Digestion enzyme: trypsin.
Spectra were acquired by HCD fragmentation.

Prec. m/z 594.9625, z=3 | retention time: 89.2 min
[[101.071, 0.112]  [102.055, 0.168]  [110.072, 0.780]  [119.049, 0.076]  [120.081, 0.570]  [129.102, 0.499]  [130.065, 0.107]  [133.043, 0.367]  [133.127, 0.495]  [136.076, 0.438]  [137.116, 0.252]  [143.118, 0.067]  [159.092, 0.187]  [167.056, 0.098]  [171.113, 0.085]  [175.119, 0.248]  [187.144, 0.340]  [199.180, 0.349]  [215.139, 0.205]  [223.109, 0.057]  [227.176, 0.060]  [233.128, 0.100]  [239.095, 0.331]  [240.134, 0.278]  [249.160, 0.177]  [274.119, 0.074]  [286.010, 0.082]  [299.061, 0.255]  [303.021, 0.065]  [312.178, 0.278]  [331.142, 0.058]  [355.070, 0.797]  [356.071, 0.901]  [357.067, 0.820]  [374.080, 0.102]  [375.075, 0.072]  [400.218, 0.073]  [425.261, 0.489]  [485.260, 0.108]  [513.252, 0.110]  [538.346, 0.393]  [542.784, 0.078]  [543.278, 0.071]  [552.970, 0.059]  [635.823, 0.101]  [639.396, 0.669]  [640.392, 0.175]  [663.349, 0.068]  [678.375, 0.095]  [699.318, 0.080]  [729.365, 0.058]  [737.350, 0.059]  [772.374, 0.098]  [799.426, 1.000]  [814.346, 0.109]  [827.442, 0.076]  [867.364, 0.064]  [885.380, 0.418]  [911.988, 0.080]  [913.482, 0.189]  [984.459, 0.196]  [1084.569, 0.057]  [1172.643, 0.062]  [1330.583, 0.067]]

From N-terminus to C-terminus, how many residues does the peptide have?
Residues: 14.

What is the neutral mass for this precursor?
With 1.00728 as the proton mass, (m/z − 1.00728) × 3 = 1781.866 Da.

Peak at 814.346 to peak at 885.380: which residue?
The peaks are 71.034 apart, matching alanine (A) with residue mass 71.037.

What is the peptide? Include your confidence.
* (pyro)-QKSWWDAVC(cam)TLIHR: 99%

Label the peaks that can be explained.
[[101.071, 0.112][imm. Q]  [102.055, 0.168][?]  [110.072, 0.780][imm. H]  [119.049, 0.076][?]  [120.081, 0.570][?]  [129.102, 0.499][?]  [130.065, 0.107][?]  [133.043, 0.367][imm. C(cam)]  [133.127, 0.495][?]  [136.076, 0.438][?]  [137.116, 0.252][?]  [143.118, 0.067][?]  [159.092, 0.187][imm. W]  [167.056, 0.098][?]  [171.113, 0.085][?]  [175.119, 0.248][y(1)]  [187.144, 0.340][?]  [199.180, 0.349][?]  [215.139, 0.205][?]  [223.109, 0.057][b(2)-NH3]  [227.176, 0.060][?]  [233.128, 0.100][?]  [239.095, 0.331][?]  [240.134, 0.278][b(2)]  [249.160, 0.177][?]  [274.119, 0.074][?]  [286.010, 0.082][?]  [299.061, 0.255][?]  [303.021, 0.065][?]  [312.178, 0.278][y(2)]  [331.142, 0.058][AVC(cam) internal]  [355.070, 0.797][?]  [356.071, 0.901][?]  [357.067, 0.820][?]  [374.080, 0.102][?]  [375.075, 0.072][?]  [400.218, 0.073][y(6)++]  [425.261, 0.489][y(3)]  [485.260, 0.108][y(8)++]  [513.252, 0.110][b(4)]  [538.346, 0.393][y(4)]  [542.784, 0.078][y(9)++]  [543.278, 0.071][?]  [552.970, 0.059][?]  [635.823, 0.101][y(10)++]  [639.396, 0.669][y(5)]  [640.392, 0.175][?]  [663.349, 0.068][?]  [678.375, 0.095][?]  [699.318, 0.080][b(5)]  [729.365, 0.058][?]  [737.350, 0.059][?]  [772.374, 0.098][y(12)++]  [799.426, 1.000][y(6)]  [814.346, 0.109][b(6)]  [827.442, 0.076][?]  [867.364, 0.064][b(7)-H2O]  [885.380, 0.418][b(7)]  [911.988, 0.080][?]  [913.482, 0.189][?]  [984.459, 0.196][b(8)]  [1084.569, 0.057][y(9)]  [1172.643, 0.062][?]  [1330.583, 0.067][?]]

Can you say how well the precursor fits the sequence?
Error -0.8 ppm vs. calculated m/z 594.9630.